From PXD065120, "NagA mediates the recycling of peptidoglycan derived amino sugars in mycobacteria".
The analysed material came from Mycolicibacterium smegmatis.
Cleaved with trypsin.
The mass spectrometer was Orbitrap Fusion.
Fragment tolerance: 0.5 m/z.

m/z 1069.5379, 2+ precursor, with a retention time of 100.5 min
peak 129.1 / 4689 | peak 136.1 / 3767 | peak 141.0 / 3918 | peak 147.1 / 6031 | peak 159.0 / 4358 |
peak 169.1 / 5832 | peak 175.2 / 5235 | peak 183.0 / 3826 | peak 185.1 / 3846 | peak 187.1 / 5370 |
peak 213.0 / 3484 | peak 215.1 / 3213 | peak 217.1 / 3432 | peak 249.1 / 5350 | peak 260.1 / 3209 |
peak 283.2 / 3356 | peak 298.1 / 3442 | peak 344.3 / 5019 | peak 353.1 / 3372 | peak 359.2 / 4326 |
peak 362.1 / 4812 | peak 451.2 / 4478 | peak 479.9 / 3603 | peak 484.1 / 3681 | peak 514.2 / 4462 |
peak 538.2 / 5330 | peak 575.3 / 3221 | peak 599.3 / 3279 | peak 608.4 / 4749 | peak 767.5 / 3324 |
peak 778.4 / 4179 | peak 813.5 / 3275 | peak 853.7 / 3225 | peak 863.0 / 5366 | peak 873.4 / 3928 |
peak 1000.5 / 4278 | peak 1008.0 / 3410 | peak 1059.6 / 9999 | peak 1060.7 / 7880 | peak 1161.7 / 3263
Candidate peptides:
* M(+15.99)TLTDGTELTPALGIGAFADK | 90%
Formula: C93H152N22O33S; Theoretical neutral mass: 2137.0613 Da; Precursor error: -0.0 ppm; Taxon: Mycolicibacterium smegmatis; Precursor neutral mass: 2137.061 Da
Peak assignments: 1059.6 -> y11+, 147.1 -> y1+, 249.1 -> b2+, 362.1 -> b3+, 608.4 -> y6+, 129.1 -> y1-H2O+, 778.4 -> y8+